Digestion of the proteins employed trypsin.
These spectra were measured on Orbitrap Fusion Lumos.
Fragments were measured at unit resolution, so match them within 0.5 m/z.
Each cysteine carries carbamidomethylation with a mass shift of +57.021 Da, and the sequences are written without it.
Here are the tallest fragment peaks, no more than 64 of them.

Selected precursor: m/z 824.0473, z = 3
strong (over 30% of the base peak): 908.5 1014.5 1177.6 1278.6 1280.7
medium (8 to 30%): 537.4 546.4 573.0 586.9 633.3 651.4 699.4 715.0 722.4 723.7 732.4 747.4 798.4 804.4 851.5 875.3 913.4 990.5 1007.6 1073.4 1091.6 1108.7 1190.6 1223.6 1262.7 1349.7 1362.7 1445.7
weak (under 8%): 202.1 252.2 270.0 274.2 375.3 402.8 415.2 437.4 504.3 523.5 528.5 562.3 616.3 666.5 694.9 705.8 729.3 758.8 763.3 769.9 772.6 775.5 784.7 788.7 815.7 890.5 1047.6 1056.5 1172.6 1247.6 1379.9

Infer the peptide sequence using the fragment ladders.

The neutral mass calculated from the precursor m/z 824.0473 and charge 3+ is 2469.120 Da.

The y ions, taken from the C-terminus, build up from water plus a proton (19.018):
y? 375.3: +356.3 = a gap that this step does not resolve
y? 504.3: +129.0 = E
y? 651.4: +147.1 = F
y? 722.4: +71.0 = A
y? 851.5: +129.1 = E
y? 908.5: +57.0 = G
y? 1007.6: +99.1 = V
y? 1108.7: +101.1 = T
y? 1223.6: +114.9 = D
y? 1280.7: +57.1 = G
y? 1379.9: +99.2 = V
From the last y ion up to MH+: 1090.2 = a gap that this step does not resolve

b series read N-terminus first; origin at a proton (1.007):
b2 252.2: +251.2 = tentatively H + N, order unknown
b3 415.2: +163.0 = Y
b4 562.3: +147.1 = F
b5 633.3: +71.0 = A
b6 747.4: +114.1 = N
b7 804.4: +57.0 = G
b8 875.3: +70.9 = A
b? 1190.6: +315.3 = tentatively E + W, order unknown
b? 1247.6: +57.0 = G

Across the two ladders, b 875.3 to the complement of y 1379.9: 215.9 = tentatively D + T, or E + S, order unknown

Reading, N- to C-terminus: <gap 251.2>YFANGA<gap 215.9>VGDTVGEAFE<gap 356.3> (unresolved stretches are given as masses).

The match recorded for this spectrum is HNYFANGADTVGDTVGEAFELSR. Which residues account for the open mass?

HN accounts for the 251.2 gap (calc. 251.102).
DT accounts for the 215.9 gap (calc. 216.075).
LSR accounts for the 356.3 gap (calc. 356.217).
Calculated mass 2469.120 Da; observed 2469.120 Da.

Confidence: high, 99%
Fragment matches: 908.5 [y8]; 1280.7 [y12]; 1007.6 [y9]; 1073.4 [b10-H2O]; 1445.7 [b14-H2O]; 1091.6 [b10 or y10-NH3]; 990.5 [b9 or y9-NH3]; 651.4 [y5]; 747.4 [b6]; 1223.6 [y11]; 875.3 [b8]; 722.4 [y6]; 1190.6 [b11]; 1262.7 [y12-H2O]; 546.4 [b10²⁺]; 1108.7 [y10]; 633.3 [b5]; 804.4 [b7]; 851.5 [y7]; 798.4 [y15²⁺]; 537.4 [b10-H2O²⁺]; 586.9 [b11-H2O²⁺]; 1362.7 [b13 or y13-NH3]; 562.3 [b4]; 1172.6 [b11-H2O]; 415.2 [b3]; 1247.6 [b12]; 1379.9 [y13]; 504.3 [y4]; 890.5 [y8-H2O]; 375.3 [y3]; 252.2 [b2]; 402.8 [b7²⁺]; 616.3 [b5-NH3]; 729.3 [b6-H2O]